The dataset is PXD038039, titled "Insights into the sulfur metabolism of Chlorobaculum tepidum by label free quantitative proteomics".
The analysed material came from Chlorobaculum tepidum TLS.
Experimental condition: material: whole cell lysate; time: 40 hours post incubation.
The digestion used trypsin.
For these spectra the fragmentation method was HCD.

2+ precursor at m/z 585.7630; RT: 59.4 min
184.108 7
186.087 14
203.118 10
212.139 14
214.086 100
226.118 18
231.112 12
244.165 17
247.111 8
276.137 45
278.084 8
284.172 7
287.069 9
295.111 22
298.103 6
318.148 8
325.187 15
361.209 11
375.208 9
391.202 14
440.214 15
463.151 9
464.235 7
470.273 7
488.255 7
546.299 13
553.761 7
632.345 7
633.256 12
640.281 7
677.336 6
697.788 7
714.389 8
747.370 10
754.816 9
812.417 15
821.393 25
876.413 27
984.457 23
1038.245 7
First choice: FM[Oxidation]EDAAVM[Oxidation]KP (high)
Elemental formula: C50H79N11O17S2; Theoretical neutral mass: 1169.5097 Da; Cleavages seen: 5 of 9; From protein: Probable transaldolase (tal, Q8KGF8); Precursor neutral mass: 1169.511 Da; Residues whose order the peaks leave open: F1-M2, A5-V7, K9-P10
Labelled peaks: 231.112 = b2-CH4SO, 244.165 = y2, 295.111 = b2, 391.202 = y3, 553.761 = p-CH4SO²⁺, 632.345 = y6, 747.370 = y7, 812.417 = y8-CH4SO, 876.413 = y8
Probable second peptide in the scan: NAYGSMGGGSLR [z=2] - 186.087 = b2, 546.299 = y6, 677.336 = y7, 821.393 = y9, 984.457 = y10